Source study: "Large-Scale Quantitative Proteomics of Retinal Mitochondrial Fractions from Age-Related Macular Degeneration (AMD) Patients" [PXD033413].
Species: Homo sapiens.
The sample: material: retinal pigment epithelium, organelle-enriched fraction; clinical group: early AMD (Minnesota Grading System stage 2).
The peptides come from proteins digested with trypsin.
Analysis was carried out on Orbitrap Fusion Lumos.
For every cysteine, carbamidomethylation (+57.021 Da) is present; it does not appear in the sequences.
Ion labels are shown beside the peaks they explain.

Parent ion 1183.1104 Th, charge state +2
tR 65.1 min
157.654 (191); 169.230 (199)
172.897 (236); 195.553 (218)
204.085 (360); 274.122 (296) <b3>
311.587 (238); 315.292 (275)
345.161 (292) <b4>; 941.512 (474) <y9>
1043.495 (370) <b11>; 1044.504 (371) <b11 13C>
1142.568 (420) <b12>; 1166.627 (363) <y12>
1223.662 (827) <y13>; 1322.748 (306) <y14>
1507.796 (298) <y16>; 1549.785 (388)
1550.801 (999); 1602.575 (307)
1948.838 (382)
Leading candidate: AMAAAAQDKGQVGPGAGPLELEGVK, probability 90%
Modifications: none | Formula: C101H169N29O34S | Mass error: -1.9 ppm | Matched intensity: 51% | Cleavages seen: 7 of 24 | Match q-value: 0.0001 | From protein: Vasorin (VASN, Q6EMK4) | Location: 604-628 | Protein's organism: Homo sapiens | Precursor neutral mass: 2364.206 Da | Order not fixed by the main ion series: A1-A3, A5-K9, G10-Q11, P14-A16, G17-K25